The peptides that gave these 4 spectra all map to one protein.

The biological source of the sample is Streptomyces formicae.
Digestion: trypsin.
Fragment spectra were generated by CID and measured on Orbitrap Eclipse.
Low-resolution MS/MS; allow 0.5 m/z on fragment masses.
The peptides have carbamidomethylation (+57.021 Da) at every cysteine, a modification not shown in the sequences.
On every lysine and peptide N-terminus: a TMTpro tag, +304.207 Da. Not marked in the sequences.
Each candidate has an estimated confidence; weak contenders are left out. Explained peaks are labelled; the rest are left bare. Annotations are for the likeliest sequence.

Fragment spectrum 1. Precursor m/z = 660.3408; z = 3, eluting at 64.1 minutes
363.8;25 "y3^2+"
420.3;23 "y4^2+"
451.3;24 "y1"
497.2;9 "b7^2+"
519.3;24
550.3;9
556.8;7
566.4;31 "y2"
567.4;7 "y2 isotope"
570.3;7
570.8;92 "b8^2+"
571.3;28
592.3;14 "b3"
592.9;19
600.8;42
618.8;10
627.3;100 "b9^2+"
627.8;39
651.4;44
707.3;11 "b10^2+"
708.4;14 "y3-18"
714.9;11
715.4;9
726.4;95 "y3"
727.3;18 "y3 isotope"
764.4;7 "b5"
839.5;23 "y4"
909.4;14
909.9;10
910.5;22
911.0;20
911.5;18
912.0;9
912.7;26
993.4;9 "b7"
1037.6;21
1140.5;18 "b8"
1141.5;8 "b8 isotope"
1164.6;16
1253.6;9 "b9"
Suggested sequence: ESAATDNFICDK
ID confidence: 99%

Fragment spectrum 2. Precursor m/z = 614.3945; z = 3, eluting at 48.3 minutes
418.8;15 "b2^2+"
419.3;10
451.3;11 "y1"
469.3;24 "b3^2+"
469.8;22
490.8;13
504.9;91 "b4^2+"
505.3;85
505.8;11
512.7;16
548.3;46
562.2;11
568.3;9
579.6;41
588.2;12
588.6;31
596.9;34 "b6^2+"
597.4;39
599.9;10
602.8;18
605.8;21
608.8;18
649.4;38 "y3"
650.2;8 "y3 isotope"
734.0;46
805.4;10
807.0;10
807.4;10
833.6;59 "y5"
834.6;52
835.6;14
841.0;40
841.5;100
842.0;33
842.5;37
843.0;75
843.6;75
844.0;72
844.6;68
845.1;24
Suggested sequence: KVTAPSPTK
ID confidence: 99%

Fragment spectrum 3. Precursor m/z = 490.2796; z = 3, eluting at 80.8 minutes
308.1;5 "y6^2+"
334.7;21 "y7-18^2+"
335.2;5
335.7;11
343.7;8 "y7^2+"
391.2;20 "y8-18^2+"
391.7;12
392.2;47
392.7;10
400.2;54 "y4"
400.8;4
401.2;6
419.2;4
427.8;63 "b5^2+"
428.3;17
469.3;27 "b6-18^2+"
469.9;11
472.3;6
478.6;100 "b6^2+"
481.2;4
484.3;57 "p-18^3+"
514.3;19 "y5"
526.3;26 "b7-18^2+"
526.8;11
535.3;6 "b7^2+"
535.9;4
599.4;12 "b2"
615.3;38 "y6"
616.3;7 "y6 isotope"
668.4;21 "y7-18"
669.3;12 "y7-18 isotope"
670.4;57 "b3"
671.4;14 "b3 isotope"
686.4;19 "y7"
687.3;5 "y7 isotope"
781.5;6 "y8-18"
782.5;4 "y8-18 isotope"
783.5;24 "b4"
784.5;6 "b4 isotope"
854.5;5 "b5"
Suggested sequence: FFALATNPGAR
ID confidence: 99%

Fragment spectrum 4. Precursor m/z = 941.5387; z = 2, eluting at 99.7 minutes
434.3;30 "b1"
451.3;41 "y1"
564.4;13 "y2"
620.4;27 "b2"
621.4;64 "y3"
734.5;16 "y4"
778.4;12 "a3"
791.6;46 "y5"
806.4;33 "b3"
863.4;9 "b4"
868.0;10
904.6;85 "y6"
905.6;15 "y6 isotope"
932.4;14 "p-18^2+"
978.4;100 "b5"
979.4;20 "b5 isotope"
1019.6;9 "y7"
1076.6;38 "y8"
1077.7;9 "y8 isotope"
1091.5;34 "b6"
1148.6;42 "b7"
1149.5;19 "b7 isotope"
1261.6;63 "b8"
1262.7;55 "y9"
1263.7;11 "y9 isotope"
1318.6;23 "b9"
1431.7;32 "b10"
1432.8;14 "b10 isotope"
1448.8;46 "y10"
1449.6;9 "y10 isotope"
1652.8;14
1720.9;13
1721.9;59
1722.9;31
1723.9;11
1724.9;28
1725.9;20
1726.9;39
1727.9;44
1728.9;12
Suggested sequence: EWWGDLGIGLK
ID confidence: 99%

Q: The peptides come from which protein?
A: Oligopeptide ABC transporter, periplasmic oligopeptide-binding protein OppA (KY5_5861c, A0A291QGP2).

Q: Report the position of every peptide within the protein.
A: KVTAPSPTK (170-178), FFALATNPGAR (307-317), EWWGDLGIGLK (436-446), ESAATDNFICDK (493-504).

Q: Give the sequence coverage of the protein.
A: 43 of 628 residues covered (7%).